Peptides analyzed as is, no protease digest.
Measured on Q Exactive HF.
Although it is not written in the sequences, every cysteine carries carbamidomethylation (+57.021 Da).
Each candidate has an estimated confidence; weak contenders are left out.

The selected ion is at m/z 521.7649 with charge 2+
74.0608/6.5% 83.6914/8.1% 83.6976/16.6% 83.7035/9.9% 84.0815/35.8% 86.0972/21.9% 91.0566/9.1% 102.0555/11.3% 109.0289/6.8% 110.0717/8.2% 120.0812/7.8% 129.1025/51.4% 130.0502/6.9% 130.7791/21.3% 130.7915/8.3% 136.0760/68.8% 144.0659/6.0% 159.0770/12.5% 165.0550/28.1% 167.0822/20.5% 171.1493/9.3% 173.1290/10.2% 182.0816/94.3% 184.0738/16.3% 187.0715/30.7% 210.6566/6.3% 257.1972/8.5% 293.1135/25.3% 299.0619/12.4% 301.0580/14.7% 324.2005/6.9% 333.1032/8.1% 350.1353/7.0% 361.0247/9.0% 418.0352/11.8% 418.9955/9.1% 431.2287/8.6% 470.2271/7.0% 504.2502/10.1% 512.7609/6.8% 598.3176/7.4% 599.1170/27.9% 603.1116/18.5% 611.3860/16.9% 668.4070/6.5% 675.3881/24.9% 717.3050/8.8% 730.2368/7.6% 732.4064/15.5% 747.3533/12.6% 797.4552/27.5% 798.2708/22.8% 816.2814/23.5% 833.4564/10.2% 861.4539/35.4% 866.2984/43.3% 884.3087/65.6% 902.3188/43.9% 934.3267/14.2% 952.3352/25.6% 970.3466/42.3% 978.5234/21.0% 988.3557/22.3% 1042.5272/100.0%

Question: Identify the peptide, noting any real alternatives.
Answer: KKAM(ox)TVGEY
Match probability: 0.99
Runners-up: none

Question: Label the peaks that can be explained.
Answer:
| m/z | ion |
|---|---|
| 1042.5272 | parent |
| 182.0816 | y1 |
| 136.0760 | Y immonium |
| 84.0815 | K-NH3 immonium |
| 861.4539 | b8 |
| 797.4552 | b8-CH4SO |
| 293.1135 | y2-H2O |
| 675.3881 | b6 |
| 611.3860 | b6-CH4SO |
| 732.4064 | b7 |
| 102.0555 | E immonium |
| 833.4564 | a8 |
| 431.2287 | b8++ |
| 257.1972 | b2 |
| 350.1353 | y3-H2O |
| 512.7609 | parent-H2O++ |
| 74.0608 | T immonium |
| 668.4070 | b7-CH4SO |